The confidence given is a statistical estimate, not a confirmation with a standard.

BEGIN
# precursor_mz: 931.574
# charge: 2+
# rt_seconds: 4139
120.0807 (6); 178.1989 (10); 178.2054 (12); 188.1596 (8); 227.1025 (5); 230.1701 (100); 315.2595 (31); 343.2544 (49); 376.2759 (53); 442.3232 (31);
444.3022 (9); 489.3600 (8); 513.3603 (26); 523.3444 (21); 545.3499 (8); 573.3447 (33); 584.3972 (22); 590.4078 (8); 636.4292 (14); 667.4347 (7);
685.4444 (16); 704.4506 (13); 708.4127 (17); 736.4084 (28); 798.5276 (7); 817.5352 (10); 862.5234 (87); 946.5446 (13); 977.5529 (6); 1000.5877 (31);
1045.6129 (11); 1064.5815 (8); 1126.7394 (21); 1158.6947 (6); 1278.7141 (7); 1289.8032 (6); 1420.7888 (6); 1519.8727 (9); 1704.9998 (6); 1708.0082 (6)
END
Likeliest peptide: (+229.16)-LTEYPLVINTLK(+229.16), probability 99%
Calculated monoisotopic mass: 1861.1330 Da; Share of listed intensity explained: 55%; Bond coverage: 10 of 11; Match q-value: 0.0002; Precursor neutral mass: 1861.133 Da
Annotation:
y1 376.28
y2 489.36
y3 590.41
y4 704.45
y5 817.54
y8 1126.74
y9 1289.80
b1 343.25
b2 444.30
b3 573.34
b4 736.41
b6 946.54
b7 1045.61
b8 1158.69
a1 315.26
a3 545.35
a4 708.41
intact tag 230.17
Apparently also in the isolation window: (+229.16)-IVAATLSDPELFK(+229.16)/2 at m/z 931.56, with b2 442.32, b3 513.36, y2 523.34, b4 584.40, y3 636.43, b5 685.44, b6 798.53, y5 862.52, y6 977.55, b8 1000.59, y7 1064.58, y9 1278.71, y11 1420.79

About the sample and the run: The biological material was derived from Mus musculus. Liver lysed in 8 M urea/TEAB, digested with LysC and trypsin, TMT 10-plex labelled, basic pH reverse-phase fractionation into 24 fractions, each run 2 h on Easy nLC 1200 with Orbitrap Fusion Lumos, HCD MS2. Recorded for this sample: run type: fraction series; material: liver; genotype: Hlcs floxed; time: 24 h fasted; tmt mix: eGFP-injected control and iCre-injected Hlcs liver knockout; fraction: 12. Enzyme: trypsin. Note that the data were acquired on Orbitrap Fusion Lumos with HCD fragmentation.